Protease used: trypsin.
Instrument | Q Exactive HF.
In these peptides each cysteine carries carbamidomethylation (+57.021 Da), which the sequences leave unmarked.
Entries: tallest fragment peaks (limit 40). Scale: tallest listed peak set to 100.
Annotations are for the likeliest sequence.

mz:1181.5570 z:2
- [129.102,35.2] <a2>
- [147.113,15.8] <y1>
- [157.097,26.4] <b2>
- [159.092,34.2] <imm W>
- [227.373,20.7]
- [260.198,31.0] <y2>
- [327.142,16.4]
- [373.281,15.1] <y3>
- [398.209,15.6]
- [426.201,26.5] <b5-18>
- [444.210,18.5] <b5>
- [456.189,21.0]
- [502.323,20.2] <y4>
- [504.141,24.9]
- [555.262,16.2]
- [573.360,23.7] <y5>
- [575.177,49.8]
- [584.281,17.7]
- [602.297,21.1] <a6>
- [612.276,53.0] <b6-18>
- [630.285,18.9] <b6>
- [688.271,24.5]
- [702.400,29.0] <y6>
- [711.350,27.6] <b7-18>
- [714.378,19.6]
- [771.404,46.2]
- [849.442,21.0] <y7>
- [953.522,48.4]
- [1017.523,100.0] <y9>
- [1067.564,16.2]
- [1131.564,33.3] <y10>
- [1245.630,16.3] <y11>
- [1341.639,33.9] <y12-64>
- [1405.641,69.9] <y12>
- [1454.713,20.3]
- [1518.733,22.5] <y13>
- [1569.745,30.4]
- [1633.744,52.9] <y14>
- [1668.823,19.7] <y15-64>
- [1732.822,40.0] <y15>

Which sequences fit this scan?
GVEGTWVDICNNPAM[+15.9949]EAEILK (confident, 99%)

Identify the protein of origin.
Long-chain-fatty-acid--CoA ligase 4 (ACSL4, O60488), residues 631 to 651.

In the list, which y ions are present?
y1, y2, y3, y4, y5, y6, y7, y9, y10, y11, y12, y13, y14 and y15.